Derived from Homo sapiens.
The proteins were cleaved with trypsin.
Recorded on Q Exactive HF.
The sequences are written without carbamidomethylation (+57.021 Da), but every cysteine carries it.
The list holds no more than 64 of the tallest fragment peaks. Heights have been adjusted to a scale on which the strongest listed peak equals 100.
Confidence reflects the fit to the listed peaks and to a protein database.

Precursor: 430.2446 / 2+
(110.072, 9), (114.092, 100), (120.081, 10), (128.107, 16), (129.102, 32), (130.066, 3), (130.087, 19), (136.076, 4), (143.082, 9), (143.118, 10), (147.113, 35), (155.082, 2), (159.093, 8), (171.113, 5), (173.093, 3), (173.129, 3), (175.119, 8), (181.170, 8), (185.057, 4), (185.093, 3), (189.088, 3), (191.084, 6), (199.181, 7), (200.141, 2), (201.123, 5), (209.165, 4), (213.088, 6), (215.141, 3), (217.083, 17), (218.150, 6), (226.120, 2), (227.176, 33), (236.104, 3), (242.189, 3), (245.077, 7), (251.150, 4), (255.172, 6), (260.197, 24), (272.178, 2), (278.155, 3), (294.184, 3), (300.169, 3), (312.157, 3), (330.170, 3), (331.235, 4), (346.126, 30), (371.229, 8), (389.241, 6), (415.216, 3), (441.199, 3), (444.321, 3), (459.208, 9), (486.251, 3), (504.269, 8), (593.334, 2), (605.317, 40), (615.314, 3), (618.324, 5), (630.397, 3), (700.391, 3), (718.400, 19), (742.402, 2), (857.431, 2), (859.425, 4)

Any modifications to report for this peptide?
The answer is yes: acetylation on the N-terminus.

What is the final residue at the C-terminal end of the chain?
Lysine, symbol K.

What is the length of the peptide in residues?
The peptide is 7 residues long.

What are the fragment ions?
147.113 y1 +K, 260.197 y2 +L, 389.241 y3 +E, 504.269 y4 +D, 605.317 y5 +T, 718.400 y6 +L, 255.172 b2 +(ac)-VL, 129.102 y1-H2O, 130.087 y1-NH3, 242.189 y2-H2O, 371.229 y3-H2O, 700.391 y6-H2O, 114.092 a1, 227.176 a2, 189.088 TD-CO internal, 215.141 LT internal, 217.083 TD internal, 245.077 DE internal, 312.157 LTD-H2O internal, 330.170 LTD internal, 346.126 TDE internal, 459.208 LTDE internal

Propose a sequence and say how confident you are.
1. (ac)-VLTDELK	85%

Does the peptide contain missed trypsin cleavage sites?
Count: 0.

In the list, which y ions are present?
y1, y2, y3, y4, y5 and y6.